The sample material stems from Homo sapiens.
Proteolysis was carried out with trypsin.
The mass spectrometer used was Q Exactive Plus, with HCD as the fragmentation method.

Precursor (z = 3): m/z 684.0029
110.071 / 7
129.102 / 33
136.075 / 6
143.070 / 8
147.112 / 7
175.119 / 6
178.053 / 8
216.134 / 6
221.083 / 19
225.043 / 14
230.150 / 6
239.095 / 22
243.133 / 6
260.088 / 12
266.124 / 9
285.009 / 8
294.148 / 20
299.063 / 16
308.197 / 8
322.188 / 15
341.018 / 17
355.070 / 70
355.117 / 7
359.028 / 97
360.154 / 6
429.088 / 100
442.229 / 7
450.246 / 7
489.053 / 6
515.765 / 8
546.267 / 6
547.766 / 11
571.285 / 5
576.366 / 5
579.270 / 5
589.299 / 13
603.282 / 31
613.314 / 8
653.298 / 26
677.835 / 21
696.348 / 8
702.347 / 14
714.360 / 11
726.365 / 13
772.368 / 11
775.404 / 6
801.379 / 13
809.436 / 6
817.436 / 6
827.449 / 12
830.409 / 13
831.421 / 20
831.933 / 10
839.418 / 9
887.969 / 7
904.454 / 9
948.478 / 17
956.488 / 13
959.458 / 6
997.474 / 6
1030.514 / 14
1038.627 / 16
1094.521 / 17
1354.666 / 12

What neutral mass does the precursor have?
2048.987 Da, calculated as (m/z − 1.00728) × 3.

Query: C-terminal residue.
Lysine, i.e. K.

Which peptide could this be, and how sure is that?
* ALHQYTLEPSEKPFDM(+15.99)K [99%]

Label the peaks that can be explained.
129.102 (y1-H2O), 603.282 (y10-H2O²⁺), 653.298 (y5), 294.148 (y2), 1094.521 (y9), 322.188 (b3), 589.299 (y5-CH4SO), 956.488 (b8), 827.449 (b7), 547.766 (y9²⁺), 714.360 (b6), 515.765 (y9-CH4SO²⁺), 696.348 (b6-H2O), 613.314 (b5), 147.112 (y1), 110.071 (imm H), 450.246 (b4), 442.229 (internal PSEK), 997.474 (y8), 360.154 (internal PFD), 230.150 (y2-CH4SO), 136.075 (imm Y), 809.436 (b7-H2O)

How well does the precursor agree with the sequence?
Theoretical m/z = 684.0032, thus error = -0.4 ppm.

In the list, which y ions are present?
y1, y2, y5, y8 and y9.

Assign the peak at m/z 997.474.
The peak at m/z 997.474 is assigned to y8, which represents the last 8 residues (SEKPFDMK), charge 1+.

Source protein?
Coatomer subunit gamma-2 (COPG2, Q9UBF2), residues 561 to 577.